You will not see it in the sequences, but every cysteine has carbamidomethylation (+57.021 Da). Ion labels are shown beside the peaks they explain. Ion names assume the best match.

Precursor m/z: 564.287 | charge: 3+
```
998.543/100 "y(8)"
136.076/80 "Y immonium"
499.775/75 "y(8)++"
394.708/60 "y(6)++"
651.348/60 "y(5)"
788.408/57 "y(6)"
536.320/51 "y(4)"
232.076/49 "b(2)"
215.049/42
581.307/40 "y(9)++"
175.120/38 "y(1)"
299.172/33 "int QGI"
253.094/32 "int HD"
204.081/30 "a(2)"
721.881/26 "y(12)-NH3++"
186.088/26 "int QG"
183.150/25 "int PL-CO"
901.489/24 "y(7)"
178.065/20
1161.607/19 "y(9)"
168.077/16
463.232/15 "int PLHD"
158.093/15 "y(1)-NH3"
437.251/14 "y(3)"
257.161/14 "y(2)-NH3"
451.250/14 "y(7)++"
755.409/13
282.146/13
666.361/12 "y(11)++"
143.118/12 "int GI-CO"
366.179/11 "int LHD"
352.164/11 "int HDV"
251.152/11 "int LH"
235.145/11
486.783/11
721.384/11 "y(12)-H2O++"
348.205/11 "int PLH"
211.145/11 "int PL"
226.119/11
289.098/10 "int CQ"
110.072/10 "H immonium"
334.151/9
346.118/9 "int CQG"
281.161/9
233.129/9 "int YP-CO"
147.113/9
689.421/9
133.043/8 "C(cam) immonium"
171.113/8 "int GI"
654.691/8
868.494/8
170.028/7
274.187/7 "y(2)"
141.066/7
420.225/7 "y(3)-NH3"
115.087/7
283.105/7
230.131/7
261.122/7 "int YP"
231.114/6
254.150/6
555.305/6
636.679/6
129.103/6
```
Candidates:
  ACQGIYPLHDVYVR: 0.99
Molecular formula: C76H115N21O21S
Theoretical neutral mass: 1689.8297 Da
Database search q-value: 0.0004
From protein: Small ribosomal subunit protein eS1 (MGAL_10B057105, A0A8B6CX88)
Location: 183-196
Protein's organism: Mytilus galloprovincialis
Observed mass: 1689.839 Da

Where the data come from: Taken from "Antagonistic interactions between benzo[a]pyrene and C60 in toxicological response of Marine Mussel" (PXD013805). Species: Mytilus galloprovincialis. Experimental condition: material: digestive gland. Proteins were digested with trypsin. Spectra from LTQ Orbitrap Velos.